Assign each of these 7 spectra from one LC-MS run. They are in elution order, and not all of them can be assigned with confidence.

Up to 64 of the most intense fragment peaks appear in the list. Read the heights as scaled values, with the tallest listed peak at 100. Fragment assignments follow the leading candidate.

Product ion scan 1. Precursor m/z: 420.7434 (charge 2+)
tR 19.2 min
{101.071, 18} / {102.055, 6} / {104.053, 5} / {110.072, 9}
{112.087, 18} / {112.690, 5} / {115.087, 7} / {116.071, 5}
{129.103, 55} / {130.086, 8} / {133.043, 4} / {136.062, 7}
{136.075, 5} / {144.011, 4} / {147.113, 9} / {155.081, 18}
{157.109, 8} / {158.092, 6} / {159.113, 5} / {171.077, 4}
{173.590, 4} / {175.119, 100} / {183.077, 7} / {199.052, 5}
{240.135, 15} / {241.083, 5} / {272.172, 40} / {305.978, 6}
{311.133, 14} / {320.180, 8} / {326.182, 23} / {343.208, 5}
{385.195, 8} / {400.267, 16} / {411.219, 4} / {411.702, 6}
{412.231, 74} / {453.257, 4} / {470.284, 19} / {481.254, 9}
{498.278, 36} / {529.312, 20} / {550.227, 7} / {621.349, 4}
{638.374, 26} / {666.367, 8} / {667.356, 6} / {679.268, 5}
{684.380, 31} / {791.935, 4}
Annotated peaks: Imm-R-17 at 112.087, y1-18 at 157.109, y1-17 at 158.092, y1 at 175.119, y2 at 272.172, y3-17 at 326.182, y3 at 343.208, parent-17^2 at 412.231, a4 at 470.284, b4-17 at 481.254, b4 at 498.278, a6 at 638.374, b6 at 666.367, y6-17 at 667.356, y6 at 684.380
Proposed sequence: RLNNAPR
Confidence in the match: low, 55%
Other possibilities: RGGNLPAR - very low, 15%; another sequence or form - very low, 30%
Different peptides fit this precursor.

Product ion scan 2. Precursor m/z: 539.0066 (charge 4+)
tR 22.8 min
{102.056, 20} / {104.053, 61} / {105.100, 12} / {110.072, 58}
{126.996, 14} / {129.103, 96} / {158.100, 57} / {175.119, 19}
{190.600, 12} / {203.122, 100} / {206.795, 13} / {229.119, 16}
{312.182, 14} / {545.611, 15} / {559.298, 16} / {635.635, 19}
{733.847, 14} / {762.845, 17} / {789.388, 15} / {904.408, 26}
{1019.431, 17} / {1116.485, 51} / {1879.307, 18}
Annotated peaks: Imm-E at 102.056, Imm-M at 104.053, Imm-H at 110.072, y1 at 175.119, a2 at 203.122, internal-VE at 229.119, y4 at 559.298, y13^2 at 733.847, y7 at 904.408, y8 at 1019.431, y9 at 1116.485
Proposed sequence: MVEAAKGAAAHPDSEEQQQR
Confidence in the match: fairly high, 90%
Error: +0.3 ppm
Protein match: Talin-1 (TLN1, Q9Y490)
Location: 870-889
Order taken from the database: M1-G7, A8-H11, S14-E16

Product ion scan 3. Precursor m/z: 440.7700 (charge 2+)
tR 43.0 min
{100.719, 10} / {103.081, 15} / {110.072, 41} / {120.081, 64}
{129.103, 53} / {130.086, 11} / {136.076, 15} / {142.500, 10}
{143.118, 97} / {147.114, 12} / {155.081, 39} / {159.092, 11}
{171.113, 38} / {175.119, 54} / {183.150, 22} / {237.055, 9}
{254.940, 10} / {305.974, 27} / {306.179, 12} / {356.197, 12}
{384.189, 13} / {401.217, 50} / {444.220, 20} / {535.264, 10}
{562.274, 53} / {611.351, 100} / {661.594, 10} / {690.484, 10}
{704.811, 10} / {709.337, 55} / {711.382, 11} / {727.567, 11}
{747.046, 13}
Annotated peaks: no ion series assigned
Proposed sequence: unassigned

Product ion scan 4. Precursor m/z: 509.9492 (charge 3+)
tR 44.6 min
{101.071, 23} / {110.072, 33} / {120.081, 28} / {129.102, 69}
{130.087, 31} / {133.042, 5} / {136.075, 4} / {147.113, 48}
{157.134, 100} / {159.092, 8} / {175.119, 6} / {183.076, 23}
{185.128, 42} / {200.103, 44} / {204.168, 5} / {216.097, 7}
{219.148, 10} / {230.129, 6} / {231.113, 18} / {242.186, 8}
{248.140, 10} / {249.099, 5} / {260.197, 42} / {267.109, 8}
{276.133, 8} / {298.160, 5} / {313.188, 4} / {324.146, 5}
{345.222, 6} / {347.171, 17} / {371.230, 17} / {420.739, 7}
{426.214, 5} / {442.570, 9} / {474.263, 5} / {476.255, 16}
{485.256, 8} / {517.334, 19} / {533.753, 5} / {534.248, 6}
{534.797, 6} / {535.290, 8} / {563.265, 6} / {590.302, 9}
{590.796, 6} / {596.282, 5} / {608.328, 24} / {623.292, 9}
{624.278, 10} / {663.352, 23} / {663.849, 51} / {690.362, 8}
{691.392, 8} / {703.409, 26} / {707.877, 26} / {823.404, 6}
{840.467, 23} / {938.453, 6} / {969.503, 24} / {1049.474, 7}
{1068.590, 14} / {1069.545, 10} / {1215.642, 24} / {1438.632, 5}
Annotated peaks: Imm-Q at 101.071, Imm-H at 110.072, Imm-F at 120.081, y1-18 at 129.102, y1-17 at 130.087, y1 at 147.113, a2 at 157.134, Imm-W at 159.092, b2 at 185.128, internal-AQ at 200.103, y2-18 at 242.186, internal-QF-28 at 248.140, internal-EH-18 at 249.099, y2 at 260.197, internal-EH at 267.109, internal-QF at 276.133, b3 at 313.188, internal-HW at 324.146, internal-AQF at 347.171, y3-18 at 371.230, y6^2 at 420.739, y7-18^2 at 476.255, y7^2 at 485.256, y4 at 517.334, y8^2 at 534.797, y9^2 at 608.328, y10-18^2 at 663.352, y10-17^2 at 663.849, y5 at 703.409, y11^2 at 707.877, y6 at 840.467, y7 at 969.503, y8 at 1068.590, y9 at 1215.642
Proposed sequence: LAQFVEHWKELK
Confidence in the match: fairly high, 90%
Error: +0.8 ppm
Order taken from the database: K9-E10

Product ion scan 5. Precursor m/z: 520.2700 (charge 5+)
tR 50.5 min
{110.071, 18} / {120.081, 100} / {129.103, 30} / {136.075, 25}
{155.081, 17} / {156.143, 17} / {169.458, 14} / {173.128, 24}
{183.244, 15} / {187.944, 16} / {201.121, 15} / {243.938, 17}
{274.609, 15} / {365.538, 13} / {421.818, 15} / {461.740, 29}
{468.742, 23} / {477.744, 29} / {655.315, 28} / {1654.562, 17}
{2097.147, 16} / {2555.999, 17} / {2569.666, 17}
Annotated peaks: no ion series assigned
Proposed sequence: not identified

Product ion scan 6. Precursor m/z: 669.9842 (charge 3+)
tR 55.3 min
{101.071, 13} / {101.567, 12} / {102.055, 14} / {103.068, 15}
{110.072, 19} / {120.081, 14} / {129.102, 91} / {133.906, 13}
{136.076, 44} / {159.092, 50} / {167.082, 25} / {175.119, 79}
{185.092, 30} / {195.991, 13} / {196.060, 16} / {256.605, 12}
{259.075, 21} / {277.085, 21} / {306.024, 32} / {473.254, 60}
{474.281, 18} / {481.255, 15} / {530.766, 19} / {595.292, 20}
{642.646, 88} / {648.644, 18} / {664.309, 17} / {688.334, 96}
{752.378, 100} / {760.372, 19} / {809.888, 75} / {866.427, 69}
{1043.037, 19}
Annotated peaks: a1 at 102.055, Imm-W at 159.092, y1 at 175.119, b2-18 at 259.075, b2 at 277.085, y6^2 at 473.254, y3 at 474.281, y7^2 at 530.766, y8^2 at 595.292, parent-17^3 at 664.309, y9^2 at 688.334, y10^2 at 752.378, y11^2 at 809.888, y12^2 at 866.427
Proposed sequence: EM[Oxidation]IDKWEDRWEWLR
Confidence in the match: high, 99%
Error: -0.1 ppm
Protein match: Spectrin beta chain, non-erythrocytic 1 (SPTBN1, Q01082)
Location: 2001-2014
Order taken from the database: E1-M2, R9-E11, W12-L13

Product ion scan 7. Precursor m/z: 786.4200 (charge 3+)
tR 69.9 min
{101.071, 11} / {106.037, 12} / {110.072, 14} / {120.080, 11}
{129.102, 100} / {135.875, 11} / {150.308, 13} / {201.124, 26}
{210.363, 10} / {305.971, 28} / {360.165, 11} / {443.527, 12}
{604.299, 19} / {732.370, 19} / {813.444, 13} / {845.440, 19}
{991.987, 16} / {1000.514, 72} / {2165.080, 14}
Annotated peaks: no ion series assigned
Proposed sequence: none found

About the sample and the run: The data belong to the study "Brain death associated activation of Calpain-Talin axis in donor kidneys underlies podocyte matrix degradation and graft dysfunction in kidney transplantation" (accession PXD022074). Source species: Homo sapiens. Sample conditions: run type: fraction series; material: kidney cortex biopsy, pooled; fraction: gel slice 04. The digesting enzyme was trypsin. For these measurements the instrument was Q Exactive HF.